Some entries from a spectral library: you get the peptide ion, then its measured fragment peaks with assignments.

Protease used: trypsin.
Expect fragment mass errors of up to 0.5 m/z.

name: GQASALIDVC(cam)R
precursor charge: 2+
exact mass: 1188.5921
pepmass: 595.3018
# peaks
(288.2 5%), (415.3 4%) (b5), (434.5 7%)
(457.4 4%), (481.3 4%), (482.3 5%)
(489.1 6%), (493.5 4%), (494.8 12%)
(496.7 4%), (501.4 4%), (502.5 7%)
(503.4 4%), (510.3 5%), (514.4 9%)
(519.2 5%), (523.4 4%), (524.5 5%)
(526.7 4%), (528.5 10%) (b6), (530.5 7%)
(533.5 5%), (536.6 5%), (537.8 7%)
(538.7 9%), (541.4 4%), (545.4 7%)
(546.3 4%), (549.3 26%) (y4), (550.5 7%) (y4 M+1)
(551.3 7%), (554.1 5%), (555.3 4%)
(558.9 11%), (561.7 5%), (563.4 10%)
(564.9 12%), (566.3 6%), (567.4 6%)
(568.8 11%), (570.3 6%), (571.2 5%)
(573.0 18%), (574.0 19%), (575.3 10%)
(576.4 12%), (577.7 49%), (579.7 8%)
(580.7 18%), (583.0 21%), (584.4 8%)
(585.3 8%), (586.5 100%) (precursor-H2O²⁺), (611.3 5%)
(619.0 4%), (623.4 5%) (b7-H2O), (631.4 4%)
(633.4 5%), (641.6 8%), (662.4 17%) (y5)
(678.4 4%), (684.6 4%), (686.4 5%)
(688.9 6%), (693.8 4%), (701.4 4%)
(702.4 4%), (704.0 5%), (706.7 8%)
(707.5 4%), (712.5 4%), (715.6 5%)
(717.4 7%), (727.0 5%), (742.6 5%)
(743.8 4%), (749.5 4%), (752.5 4%)
(756.4 6%), (761.9 13%), (770.9 6%)
(775.6 18%) (y6), (776.5 5%) (y6 M+1), (777.7 5%)
(778.7 9%), (779.9 6%), (785.5 7%)
(786.8 4%), (791.3 8%), (801.3 4%)
(805.5 5%), (807.4 5%), (835.2 7%)
(846.6 7%) (y7), (855.5 5%) (b9), (891.7 4%)
(901.6 4%), (933.7 12%) (y8), (977.8 4%)
(1004.7 11%) (y9)
Estimated confidence: 0.99